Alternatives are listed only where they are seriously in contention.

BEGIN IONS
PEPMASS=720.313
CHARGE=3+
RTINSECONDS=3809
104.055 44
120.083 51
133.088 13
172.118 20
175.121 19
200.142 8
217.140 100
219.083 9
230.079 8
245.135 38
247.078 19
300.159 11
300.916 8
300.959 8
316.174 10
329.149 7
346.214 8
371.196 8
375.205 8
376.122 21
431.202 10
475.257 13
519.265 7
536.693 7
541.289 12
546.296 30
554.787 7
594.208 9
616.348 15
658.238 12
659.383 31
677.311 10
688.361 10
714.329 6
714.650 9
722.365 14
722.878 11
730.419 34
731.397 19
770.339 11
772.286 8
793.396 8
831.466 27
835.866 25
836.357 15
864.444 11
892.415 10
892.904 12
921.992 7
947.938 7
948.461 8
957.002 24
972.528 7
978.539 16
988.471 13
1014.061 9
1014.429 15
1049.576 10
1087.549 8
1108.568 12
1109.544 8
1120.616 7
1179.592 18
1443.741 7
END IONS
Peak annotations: y1+ (175.121) | y3+ (375.205) | y5+ (616.348) | y8+ (972.528) | y9+ (1087.549) | y11++ (677.311) | y13++ (770.339) | y14++ (835.866) | y15++ (892.415) | y17++ (1014.429) | b2+ (247.078) | b3+ (376.122) | y16-H2O++ (947.938) | a2+ (219.083) | internal ADL (300.159) | internal LMA (316.174) | internal LMAD (431.202) | immonium M (104.055)
Candidate: MDELMADLDDQLDQIAER plus a calcium ion in place of two protons (+37.947 Da), site not determined - 90%
Measured neutral mass: 2157.917 Da

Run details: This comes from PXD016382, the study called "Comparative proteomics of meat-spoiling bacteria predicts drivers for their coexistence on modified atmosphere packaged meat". The sample: material: bacterial cells; medium: meat simulation medium; time: exponential growth phase. Digestion enzyme: trypsin. Instrument used: Q Exactive HF-X. Fragmentation used: HCD.